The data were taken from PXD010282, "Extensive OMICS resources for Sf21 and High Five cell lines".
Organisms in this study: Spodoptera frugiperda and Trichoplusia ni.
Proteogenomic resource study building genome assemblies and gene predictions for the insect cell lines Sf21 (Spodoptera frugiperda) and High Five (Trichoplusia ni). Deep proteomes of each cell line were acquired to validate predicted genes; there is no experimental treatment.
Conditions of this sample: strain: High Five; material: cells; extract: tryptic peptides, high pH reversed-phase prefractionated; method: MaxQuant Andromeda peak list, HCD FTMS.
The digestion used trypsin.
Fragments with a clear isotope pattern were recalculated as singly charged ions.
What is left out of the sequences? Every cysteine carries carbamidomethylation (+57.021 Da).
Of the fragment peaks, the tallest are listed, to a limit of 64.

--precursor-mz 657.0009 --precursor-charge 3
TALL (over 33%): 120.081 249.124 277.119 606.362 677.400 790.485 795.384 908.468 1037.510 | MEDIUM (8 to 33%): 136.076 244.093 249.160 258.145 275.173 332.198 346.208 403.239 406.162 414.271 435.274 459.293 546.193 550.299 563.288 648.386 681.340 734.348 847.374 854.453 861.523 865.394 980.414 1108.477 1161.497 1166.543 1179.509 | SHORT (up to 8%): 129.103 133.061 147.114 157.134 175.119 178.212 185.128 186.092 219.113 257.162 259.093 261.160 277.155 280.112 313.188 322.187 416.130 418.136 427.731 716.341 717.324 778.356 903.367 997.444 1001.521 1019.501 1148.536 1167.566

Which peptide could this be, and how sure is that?
- YIGTQGGGMDQAIAFLAQK | 99%

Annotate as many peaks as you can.
y6 677.400; y7 790.485; y5 606.362; imm F 120.081; b12 1179.509; y8 861.523; y3 346.208; a2 249.160; y4 459.293; b10 980.414; b12-H2O 1161.497; int IAF 332.198; y2 275.173; b11 1108.477; y2-NH3 258.145; imm Y 136.076; b9-H2O 847.374; b9 865.394; int DQ 244.093; b5 563.288; b8 734.348; b2 277.155; int AI 185.128; int AI-CO 157.134; y1 147.114; b8-H2O 716.341; y2-H2O 257.162; int QAI 313.188; int AF 219.113; b8-NH3 717.324; int FL 261.160; y1-H2O 129.103

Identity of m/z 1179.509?
For m/z 1179.509, the assignment is b12: the first 12 residues (YIGTQGGGMDQA), charge 1+.